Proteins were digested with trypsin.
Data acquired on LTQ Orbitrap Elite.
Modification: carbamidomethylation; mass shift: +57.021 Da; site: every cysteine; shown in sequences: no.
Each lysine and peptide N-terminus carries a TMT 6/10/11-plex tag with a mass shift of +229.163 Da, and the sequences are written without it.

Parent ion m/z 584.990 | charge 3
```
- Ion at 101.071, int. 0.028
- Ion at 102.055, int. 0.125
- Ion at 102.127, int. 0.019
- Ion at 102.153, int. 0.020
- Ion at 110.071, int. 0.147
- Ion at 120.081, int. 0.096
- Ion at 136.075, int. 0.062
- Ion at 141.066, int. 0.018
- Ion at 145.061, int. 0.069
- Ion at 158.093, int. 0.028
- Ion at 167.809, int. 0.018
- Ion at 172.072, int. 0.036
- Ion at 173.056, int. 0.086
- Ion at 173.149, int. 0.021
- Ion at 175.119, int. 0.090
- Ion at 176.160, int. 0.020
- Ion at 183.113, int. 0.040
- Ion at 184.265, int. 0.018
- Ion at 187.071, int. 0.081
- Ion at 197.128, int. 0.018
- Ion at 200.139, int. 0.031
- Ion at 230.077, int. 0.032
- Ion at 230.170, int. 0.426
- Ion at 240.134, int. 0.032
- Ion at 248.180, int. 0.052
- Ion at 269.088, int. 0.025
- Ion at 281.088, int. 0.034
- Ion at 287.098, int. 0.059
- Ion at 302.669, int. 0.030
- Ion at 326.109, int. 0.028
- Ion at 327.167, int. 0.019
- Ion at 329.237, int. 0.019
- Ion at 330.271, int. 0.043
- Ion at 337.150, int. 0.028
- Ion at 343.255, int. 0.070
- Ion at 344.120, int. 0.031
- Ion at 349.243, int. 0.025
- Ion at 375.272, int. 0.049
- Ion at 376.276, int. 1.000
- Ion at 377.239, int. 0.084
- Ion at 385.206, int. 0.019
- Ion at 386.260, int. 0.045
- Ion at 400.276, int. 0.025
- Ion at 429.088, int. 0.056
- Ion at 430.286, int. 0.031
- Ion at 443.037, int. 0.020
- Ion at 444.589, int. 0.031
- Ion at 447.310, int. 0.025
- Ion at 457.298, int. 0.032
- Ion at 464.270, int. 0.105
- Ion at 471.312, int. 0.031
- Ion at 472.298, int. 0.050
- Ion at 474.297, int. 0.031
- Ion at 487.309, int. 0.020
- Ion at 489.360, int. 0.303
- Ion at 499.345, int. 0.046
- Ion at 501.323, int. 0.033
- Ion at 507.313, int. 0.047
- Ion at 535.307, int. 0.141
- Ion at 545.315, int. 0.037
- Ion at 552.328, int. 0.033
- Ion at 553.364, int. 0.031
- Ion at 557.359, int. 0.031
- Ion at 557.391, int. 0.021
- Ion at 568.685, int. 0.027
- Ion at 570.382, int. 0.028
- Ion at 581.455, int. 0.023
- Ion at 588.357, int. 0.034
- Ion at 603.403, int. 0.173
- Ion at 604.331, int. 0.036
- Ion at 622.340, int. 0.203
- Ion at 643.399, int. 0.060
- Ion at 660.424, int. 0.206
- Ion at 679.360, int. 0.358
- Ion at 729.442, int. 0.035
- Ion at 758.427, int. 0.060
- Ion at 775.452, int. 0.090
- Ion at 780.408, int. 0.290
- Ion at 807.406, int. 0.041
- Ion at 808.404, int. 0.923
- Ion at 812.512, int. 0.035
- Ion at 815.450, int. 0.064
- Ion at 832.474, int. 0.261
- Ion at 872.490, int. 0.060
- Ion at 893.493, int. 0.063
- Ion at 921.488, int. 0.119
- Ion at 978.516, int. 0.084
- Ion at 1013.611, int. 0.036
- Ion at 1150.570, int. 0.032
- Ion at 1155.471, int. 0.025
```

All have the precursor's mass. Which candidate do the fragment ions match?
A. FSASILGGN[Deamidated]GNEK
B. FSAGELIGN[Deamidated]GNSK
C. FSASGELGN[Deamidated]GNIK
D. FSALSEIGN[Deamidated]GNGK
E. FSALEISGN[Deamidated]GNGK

(C)
Matches (b and y ions) = 5 for A, 4 for B, 14 for C, 4 for D and 4 for E.

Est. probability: 99%
Peaks accounted for:
102.06  immonium E
120.08  immonium F
145.06  SG internal
172.07  GN internal
173.06  GN[Deamidated] internal
187.07  GE internal
230.08  GN[Deamidated]G internal
230.17  cleaved tag
287.10  N[Deamidated]GN internal
344.12  GN[Deamidated]GN internal
349.24  a1
376.28  y1
377.24  b1
464.27  b2
489.36  y2
507.31  a3
535.31  b3
603.40  y3
604.33  b4-H2O
622.34  b4
643.40  y4-NH3
660.42  y4
679.36  b5
758.43  y5-NH3
775.45  y5
780.41  a6
808.40  b6
815.45  y6-NH3
832.47  y6
893.49  a7
921.49  b7
978.52  b8